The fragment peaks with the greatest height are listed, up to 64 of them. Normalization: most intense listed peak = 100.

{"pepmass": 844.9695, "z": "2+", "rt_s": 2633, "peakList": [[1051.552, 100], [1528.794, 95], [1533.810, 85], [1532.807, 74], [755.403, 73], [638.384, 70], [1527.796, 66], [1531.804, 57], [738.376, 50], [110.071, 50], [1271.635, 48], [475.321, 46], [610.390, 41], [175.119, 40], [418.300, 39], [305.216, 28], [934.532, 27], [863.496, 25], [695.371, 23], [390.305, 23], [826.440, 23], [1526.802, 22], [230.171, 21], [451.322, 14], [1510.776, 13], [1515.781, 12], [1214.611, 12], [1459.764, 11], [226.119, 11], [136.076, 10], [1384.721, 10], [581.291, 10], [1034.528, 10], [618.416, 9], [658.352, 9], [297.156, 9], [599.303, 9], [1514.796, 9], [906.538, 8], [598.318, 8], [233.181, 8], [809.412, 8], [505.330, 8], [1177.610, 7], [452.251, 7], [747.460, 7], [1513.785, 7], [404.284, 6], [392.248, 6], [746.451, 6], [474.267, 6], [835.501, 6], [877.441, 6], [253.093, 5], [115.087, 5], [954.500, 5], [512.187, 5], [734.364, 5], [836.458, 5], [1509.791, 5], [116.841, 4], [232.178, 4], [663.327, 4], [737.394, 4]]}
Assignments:
* 175.119 = y1
* 474.267 = y4
* 658.352 = y6
* 755.403 = y7
* 826.440 = y8
* 954.500 = y9
* 1051.552 = y10
* 1214.611 = y11
* 1271.635 = y12
* 418.300 = b1
* 475.321 = b2
* 638.384 = b3
* 863.496 = b5
* 934.532 = b6
* 737.394 = y7-H2O
* 738.376 = y7-NH3
* 809.412 = y8-NH3
* 1034.528 = y10-NH3
* 599.303 = y11-NH3++
* 390.305 = a1
* 610.390 = a3
* 835.501 = a5
* 906.538 = a6
* 836.458 = precursor-NH3++
* 226.119 = PQ internal
* 297.156 = PQA internal
* 452.251 = PPSGL internal
* 581.291 = PPSGLE internal
* 136.076 = imm. Y
* 305.216 = intact tag
Potential peptides:
- (+304.21)-LGYPQAPPSGLER: 0.99
Modifications: a TMTpro tag on the N-terminus | Molecular formula: C70[13C]7H122N18[15N]2O22 | Calculated mass: 1687.9218 Da | Intensity explained: 53% | Bond coverage: 9 of 12 | Protein match: Kin of IRRE-like protein 1 (KIRREL1, Q96J84) | Protein positions: 706-718 | Measured neutral mass: 1687.924 Da

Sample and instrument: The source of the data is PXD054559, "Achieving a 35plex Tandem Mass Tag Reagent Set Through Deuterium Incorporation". The origin of the sample is Homo sapiens. Protein digestion was performed with trypsin. Acquired with HCD fragmentation.